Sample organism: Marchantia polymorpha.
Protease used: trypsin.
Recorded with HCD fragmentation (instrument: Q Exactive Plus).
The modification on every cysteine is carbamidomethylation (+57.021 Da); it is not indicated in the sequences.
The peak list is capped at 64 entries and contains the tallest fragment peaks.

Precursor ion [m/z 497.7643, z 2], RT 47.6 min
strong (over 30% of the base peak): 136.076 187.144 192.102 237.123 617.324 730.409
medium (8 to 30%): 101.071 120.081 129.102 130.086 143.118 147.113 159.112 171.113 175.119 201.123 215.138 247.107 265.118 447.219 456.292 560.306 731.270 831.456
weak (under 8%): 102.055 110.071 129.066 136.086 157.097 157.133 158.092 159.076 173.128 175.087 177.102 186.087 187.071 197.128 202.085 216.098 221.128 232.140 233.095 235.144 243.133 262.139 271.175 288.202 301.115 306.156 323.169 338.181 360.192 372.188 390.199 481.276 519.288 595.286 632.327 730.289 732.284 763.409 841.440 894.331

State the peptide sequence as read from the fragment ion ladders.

Since the precursor at m/z 497.7643 has charge 2+, its neutral mass is 993.514 Da.

The y series is read from the C-terminus and starts from water plus a proton (19.018):
y1 147.113: +128.095 = K
y2 262.139: +115.026 = D
y3 390.199: +128.060 = Q
y4 447.219: +57.020 = G
y5 560.306: +113.087 = L/I
y6 617.324: +57.018 = G
y7 730.409: +113.085 = L/I
y8 831.456: +101.047 = T
MH+ minus the last y ion: 163.07 = Y

Record: peptide YTIGLGQDK, matched; mass 993.513 Da, calculated. Note that the steps do not separate L from I.

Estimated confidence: secure, 99%
Assigned peaks: imm Q at 101.071 | y1-H2O at 129.102 | y1-NH3 at 130.086 | imm Y at 136.076 | IG-CO internal at 143.118 | y1 at 147.113 | GQ-CO internal at 158.092 | IG internal at 171.113 | GQ internal at 186.087 | TI-CO internal at 187.144 | TI-H2O internal at 197.128 | TI internal at 215.138 | a2 at 237.123 | b2-H2O at 247.107 | y2 at 262.139 | b2 at 265.118 | GQD internal at 301.115 | b3-H2O at 360.192 | y3-H2O at 372.188 | y3 at 390.199 | y4 at 447.219 | y5 at 560.306 | y6 at 617.324 | y7 at 730.409 | y8 at 831.456